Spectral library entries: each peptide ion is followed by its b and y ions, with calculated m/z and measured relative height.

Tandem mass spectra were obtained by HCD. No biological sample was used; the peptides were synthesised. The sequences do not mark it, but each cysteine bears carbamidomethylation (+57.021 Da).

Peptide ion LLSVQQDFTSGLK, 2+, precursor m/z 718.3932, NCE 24
147.113 ... 9 "y1"; 227.175 ... 66 "b2"; 260.197 ... 2 "y2"; 314.207 ... 33 "b3"; 317.218 ... 7 "y3"; 404.250 ... 10 "y4";
413.276 ... 7 "b4"; 505.298 ... 12 "y5"; 512.259 ... 32 "y9^2+"; 541.334 ... 9 "b5"; 561.793 ... 11 "y10^2+"; 605.309 ... 31 "y11^2+";
652.366 ... 14 "y6"; 661.851 ... 18 "y12^2+"; 669.393 ... 4 "b6"; 767.393 ... 32 "y7"; 784.420 ... 3 "b7"; 895.452 ... 59 "y8";
931.488 ... 1 "b8"; 1023.511 ... 86 "y9"; 1032.536 ... 1 "b9"; 1119.568 ... 1 "b10"; 1122.579 ... 25 "y10"; 1176.589 ... 1 "b11";
1209.611 ... 100 "y11"; 1289.674 ... 1 "b12"; 1322.695 ... 2 "y12"

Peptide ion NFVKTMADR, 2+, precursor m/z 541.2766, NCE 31
175.119 ... 29 "y1"; 262.119 ... 57 "b2"; 361.183 ... 44 "y3"; 361.187 ... 44 "y6^2+"; 361.187 ... 44 "b3"; 361.189 ... 44 "b6^2+";
410.721 ... 11 "y7^2+"; 484.255 ... 14 "y8^2+"; 492.223 ... 18 "y4"; 593.271 ... 74 "y5"; 721.366 ... 100 "y6"; 721.370 ... 100 "b6";
820.435 ... 73 "y7"

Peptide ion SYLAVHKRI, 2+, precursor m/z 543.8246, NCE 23
251.103 ... 64 "b2"; 288.203 ... 14 "y2"; 362.235 ... 36 "y6^2+"; 364.187 ... 36 "b3"; 416.298 ... 30 "y3"; 418.777 ... 100 "y7^2+";
435.224 ... 36 "b4"; 478.277 ... 56 "b8^2+"; 500.309 ... 20 "y8^2+"; 553.357 ... 75 "y4"; 652.425 ... 58 "y5"; 671.351 ... 18 "b6";
723.462 ... 75 "y6"; 836.547 ... 32 "y7"

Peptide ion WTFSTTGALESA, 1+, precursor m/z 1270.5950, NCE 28
288.134 ... 40 "b2"; 435.203 ... 16 "b3"; 522.235 ... 22 "b4"; 648.320 ... 100 "y7"; 749.368 ... 17 "y8"; 781.352 ... 16 "b7";
852.389 ... 76 "b8"; 965.473 ... 56 "b9"; 1094.515 ... 52 "b10"; 1181.547 ... 15 "b11"

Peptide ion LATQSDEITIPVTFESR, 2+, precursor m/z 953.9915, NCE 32
175.119 ... 4 "y1"; 185.128 ... 9 "b2"; 262.151 ... 8 "y2"; 286.176 ... 5 "b3"; 639.310 ... 6 "y5"; 835.431 ... 100 "y7";
948.515 ... 14 "y8"; 1049.563 ... 60 "y9"; 1162.647 ... 25 "y10"; 1291.689 ... 14 "y11"; 1406.716 ... 15 "y12"; 1493.748 ... 25 "y13"

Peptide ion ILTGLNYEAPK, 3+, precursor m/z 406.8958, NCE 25
147.113 ... 20 "y1"; 244.166 ... 90 "y2"; 304.158 ... 14 "y5^2+"; 315.203 ... 100 "y3"; 385.245 ... 19 "b4"; 444.245 ... 50 "y4";
607.309 ... 44 "y5"; 721.352 ... 16 "y6"

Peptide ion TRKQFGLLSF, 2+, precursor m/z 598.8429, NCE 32
166.086 ... 68 "y1"; 253.118 ... 99 "y2"; 258.156 ... 9 "b2"; 331.193 ... 3 "b5^2+"; 359.703 ... 6 "b6^2+"; 366.202 ... 7 "y3";
386.251 ... 9 "b3"; 416.245 ... 50 "b7^2+"; 472.787 ... 40 "b8^2+"; 514.310 ... 23 "b4"; 516.303 ... 30 "b9^2+"; 661.378 ... 20 "b5";
718.399 ... 25 "b6"; 831.484 ... 100 "b7"; 939.530 ... 4 "y8"; 944.568 ... 65 "b8"; 1031.600 ... 9 "b9"

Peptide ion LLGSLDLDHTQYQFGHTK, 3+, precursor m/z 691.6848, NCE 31
147.113 ... 6 "y1"; 227.175 ... 46 "b2"; 248.160 ... 13 "y2"; 284.197 ... 9 "b3"; 371.229 ... 4 "b4"; 385.219 ... 9 "y3";
442.241 ... 17 "y4"; 555.272 ... 1 "y9^2+"; 589.309 ... 18 "y5"; 623.802 ... 14 "y10^2+"; 681.315 ... 8 "y11^2+"; 717.368 ... 9 "y6";
737.857 ... 12 "y12^2+"; 795.371 ... 17 "y13^2+"; 851.913 ... 16 "y14^2+"; 880.431 ... 13 "y7"; 895.429 ... 7 "y15^2+"; 923.940 ... 100 "y16^2+";
980.482 ... 20 "y17^2+"; 1008.490 ... 11 "y8"; 1109.537 ... 16 "y9"; 1246.596 ... 9 "y10"; 1361.623 ... 6 "y11"

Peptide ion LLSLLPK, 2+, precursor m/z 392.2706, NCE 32
147.113 ... 7 "y1"; 227.175 ... 8 "b2"; 244.166 ... 100 "y2"; 314.207 ... 8 "b3"; 357.250 ... 11 "y3"; 427.292 ... 1 "b4";
470.334 ... 3 "y4"; 557.366 ... 31 "y5"; 670.450 ... 11 "y6"

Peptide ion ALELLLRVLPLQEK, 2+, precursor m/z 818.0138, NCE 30
147.113 ... 19 "y1"; 185.128 ... 13 "b2"; 276.155 ... 25 "y2"; 314.171 ... 18 "b3"; 404.214 ... 15 "y3"; 427.255 ... 9 "b4";
454.800 ... 2 "b8^2+"; 517.298 ... 8 "y4"; 540.339 ... 7 "b5"; 559.868 ... 2 "b10^2+"; 614.351 ... 88 "y5"; 661.432 ... 12 "y11^2+";
725.953 ... 6 "y12^2+"; 727.435 ... 9 "y6"; 809.524 ... 22 "b7"; 826.503 ... 3 "y7"; 908.593 ... 19 "b8"; 982.604 ... 7 "y8";
1021.677 ... 100 "b9"; 1095.688 ... 11 "y9"; 1208.772 ... 8 "y10"; 1231.814 ... 24 "b11"; 1359.872 ... 25 "b12"; 1488.915 ... 13 "b13"

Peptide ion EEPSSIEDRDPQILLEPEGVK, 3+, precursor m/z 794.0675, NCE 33
147.113 ... 26 "y1"; 246.181 ... 3 "y2"; 259.092 ... 21 "b2"; 303.203 ... 24 "y3"; 432.245 ... 4 "y4"; 529.298 ... 100 "y5";
658.341 ... 29 "y6"; 747.420 ... 8 "y13^2+"; 771.425 ... 39 "y7"; 804.933 ... 9 "y14^2+"; 869.455 ... 34 "y15^2+"; 884.509 ... 47 "y8";
925.997 ... 15 "y16^2+"; 969.513 ... 36 "y17^2+"; 997.593 ... 16 "y9"; 1013.029 ... 35 "y18^2+"; 1061.555 ... 35 "y19^2+"; 1222.704 ... 10 "y11"

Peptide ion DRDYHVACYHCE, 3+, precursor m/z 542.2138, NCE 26
148.060 ... 5 "y1"; 272.135 ... 1 "b2"; 308.091 ... 36 "y2"; 344.146 ... 100 "b5^2+"; 384.626 ... 2 "y5^2+"; 387.162 ... 34 "b3";
393.680 ... 47 "b6^2+"; 420.144 ... 2 "y6^2+"; 429.199 ... 23 "b7^2+"; 445.150 ... 10 "y3"; 469.678 ... 8 "y7^2+"; 509.214 ... 10 "b8^2+";
538.208 ... 4 "y8^2+"; 550.226 ... 15 "b4"; 590.746 ... 6 "b9^2+"; 608.213 ... 6 "y4"; 619.740 ... 28 "y9^2+"; 659.275 ... 22 "b10^2+";
677.253 ... 2 "y10^2+"; 687.284 ... 46 "b5"; 739.290 ... 1 "b11^2+"; 768.244 ... 19 "y5"; 786.353 ... 3 "b6"; 839.281 ... 53 "y6";
857.390 ... 2 "b7"; 938.349 ... 15 "y7"; 1017.421 ... 1 "b8"; 1180.484 ... 4 "b9"

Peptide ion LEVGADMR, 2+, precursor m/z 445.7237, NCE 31
175.119 ... 8 "y1"; 243.134 ... 61 "b2"; 306.159 ... 63 "y2"; 324.660 ... 2 "y6^2+"; 421.186 ... 4 "y3"; 492.223 ... 4 "y4";
549.245 ... 51 "y5"; 648.313 ... 100 "y6"; 777.356 ... 24 "y7"

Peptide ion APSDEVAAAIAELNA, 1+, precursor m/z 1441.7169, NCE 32
169.097 ... 4 "b2"; 256.129 ... 6 "b3"; 371.156 ... 20 "b4"; 500.199 ... 27 "b5"; 599.267 ... 79 "b6"; 670.304 ... 81 "b7";
741.341 ... 100 "b8"; 812.378 ... 69 "b9"; 925.463 ... 26 "b10"; 996.500 ... 9 "b11"; 1125.542 ... 8 "b12"